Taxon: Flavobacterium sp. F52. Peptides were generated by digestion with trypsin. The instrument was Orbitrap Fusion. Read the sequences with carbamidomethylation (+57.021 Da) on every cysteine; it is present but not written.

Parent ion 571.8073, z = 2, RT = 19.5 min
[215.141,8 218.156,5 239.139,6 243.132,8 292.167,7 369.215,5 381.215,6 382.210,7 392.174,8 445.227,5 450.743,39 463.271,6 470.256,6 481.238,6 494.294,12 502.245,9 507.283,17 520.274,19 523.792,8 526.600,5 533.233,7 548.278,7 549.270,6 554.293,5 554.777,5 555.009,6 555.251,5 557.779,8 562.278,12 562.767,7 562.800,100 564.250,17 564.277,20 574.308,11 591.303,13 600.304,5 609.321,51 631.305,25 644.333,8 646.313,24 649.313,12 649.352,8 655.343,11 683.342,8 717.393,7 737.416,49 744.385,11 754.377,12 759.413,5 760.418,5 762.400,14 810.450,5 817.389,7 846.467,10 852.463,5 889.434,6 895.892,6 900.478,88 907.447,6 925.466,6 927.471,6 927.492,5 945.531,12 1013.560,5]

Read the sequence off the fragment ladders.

Charge 2+ and m/z 571.8073 put the neutral mass of the precursor at 1141.600 Da.

For the y series, read from the C-terminus and start from water plus a proton (19.018):
y ion 381.215: +362.197 = a gap that this step does not resolve
y ion 494.294: +113.079 = L/I
y ion 609.321: +115.027 = D
y ion 737.416: +128.095 = K
y ion 900.478: +163.062 = Y
y ion 1013.560: +113.082 = L/I
From the last y ion up to MH+: 129.05 = E

b ladder from the N-terminus, baseline proton = 1.007:
b2 243.132: +242.125 = possibly E + L/I, or K + N (order not shown)
b ion 649.313: +406.181 = a gap that this step does not resolve
b ion 762.400: +113.087 = L/I
b ion 925.466: +163.066 = Y
Whole peptide (MH+, less water) minus the last b ion: 199.13 = possibly A + K (order not shown)

Partial sequence: ELYKDLY<gap 199.13>. Read L as L or I.

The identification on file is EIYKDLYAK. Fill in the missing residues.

199.13 = AK (calculated 199.132)
Calculated mass 1141.602 Da; observed 1141.600 Da.

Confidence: high
Fragment annotation: 381.215 = y3, 494.294 = y4, 609.321 = y5, 737.416 = y6, 369.215 = y6^2, 900.478 = y7, 450.743 = y7^2, 1013.560 = y8, 507.283 = y8^2, 243.132 = b2, 649.313 = b5, 762.400 = b6, 925.466 = b7, 239.139 = y4-NH3^2, 631.305 = b5-H2O, 744.385 = b6-H2O, 907.447 = b7-H2O, 215.141 = a2, 562.800 = p-H2O^2, 520.274 = int(IYKD)